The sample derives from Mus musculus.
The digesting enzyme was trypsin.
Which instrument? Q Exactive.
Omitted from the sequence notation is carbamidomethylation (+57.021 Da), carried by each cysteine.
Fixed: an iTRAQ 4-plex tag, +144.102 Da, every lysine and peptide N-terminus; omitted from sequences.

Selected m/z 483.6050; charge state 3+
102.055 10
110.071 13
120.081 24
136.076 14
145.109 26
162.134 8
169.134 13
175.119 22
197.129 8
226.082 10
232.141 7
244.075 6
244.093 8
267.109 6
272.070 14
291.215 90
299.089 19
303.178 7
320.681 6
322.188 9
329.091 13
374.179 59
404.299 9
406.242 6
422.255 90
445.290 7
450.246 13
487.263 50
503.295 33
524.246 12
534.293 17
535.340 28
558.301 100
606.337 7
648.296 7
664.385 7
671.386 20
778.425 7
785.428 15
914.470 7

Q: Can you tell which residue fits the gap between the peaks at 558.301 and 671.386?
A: The gap amounts to 113.085; the matching residue is leucine or isoleucine (L/I) at residue mass 113.084.

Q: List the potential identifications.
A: NDIAINELMK (99%)

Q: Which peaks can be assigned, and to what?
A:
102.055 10 immonium E
110.071 13 ?
120.081 24 ?
136.076 14 ?
145.109 26 cleaved tag
162.134 8 ?
169.134 13 ?
175.119 22 ?
197.129 8 ?
226.082 10 internal NE-H2O
232.141 7 ?
244.075 6 ?
244.093 8 internal NE
267.109 6 ?
272.070 14 ?
291.215 90 y1
299.089 19 ?
303.178 7 ?
320.681 6 ?
322.188 9 ?
329.091 13 ?
374.179 59 b2
404.299 9 ?
406.242 6 ?
422.255 90 y2
445.290 7 ?
450.246 13 ?
487.263 50 b3
503.295 33 ?
524.246 12 ?
534.293 17 ?
535.340 28 y3
558.301 100 b4
606.337 7 ?
648.296 7 ?
664.385 7 y4
671.386 20 b5
778.425 7 y5
785.428 15 b6
914.470 7 b7

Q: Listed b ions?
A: b2, b3, b4, b5, b6 and b7.

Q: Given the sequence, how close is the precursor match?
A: A theoretical m/z of 483.6056 puts the error at -1.1 ppm.

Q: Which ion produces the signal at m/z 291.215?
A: m/z 291.215 represents y1, namely the last residue (K), charge 1+.

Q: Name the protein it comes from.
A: 26S proteasome non-ATPase regulatory subunit 7 (Psmd7, P26516), residues 104 to 113.